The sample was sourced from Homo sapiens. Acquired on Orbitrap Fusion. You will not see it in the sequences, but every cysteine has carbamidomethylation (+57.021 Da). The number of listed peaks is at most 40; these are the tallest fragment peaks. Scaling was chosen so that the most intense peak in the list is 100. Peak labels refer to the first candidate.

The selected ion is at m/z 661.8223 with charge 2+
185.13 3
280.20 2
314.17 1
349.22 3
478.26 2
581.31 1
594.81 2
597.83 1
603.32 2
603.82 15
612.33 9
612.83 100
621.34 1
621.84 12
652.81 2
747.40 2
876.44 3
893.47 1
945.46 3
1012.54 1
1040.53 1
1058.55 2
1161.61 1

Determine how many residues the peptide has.
It has 10 residues.

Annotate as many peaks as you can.
* 185.13 = y1 +R[+10.0083]
* 747.40 = y6
* 876.44 = y7 +E
* 280.20 = b2 +R[+10.0083]L
* 945.46 = y8-H3PO4
* 1058.55 = y9-H3PO4
* 349.22 = b3-H3PO4
* 478.26 = b4-H3PO4
* 893.47 = b8-H3PO4
* 1040.53 = b9-H3PO4
* 612.83 = prec-H3PO4++
* 652.81 = prec-H2O++

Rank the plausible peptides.
R[+10.0083]LS[+79.9663]ESQLSFR[+10.0083] 99%

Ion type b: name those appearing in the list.
b2.

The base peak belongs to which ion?
For m/z 612.83, the assignment is prec-H3PO4++: the whole peptide after loss of phosphoric acid.

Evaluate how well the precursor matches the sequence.
Theoretical m/z = 661.8220, thus error = +0.4 ppm.

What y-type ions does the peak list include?
y1, y6 and y7.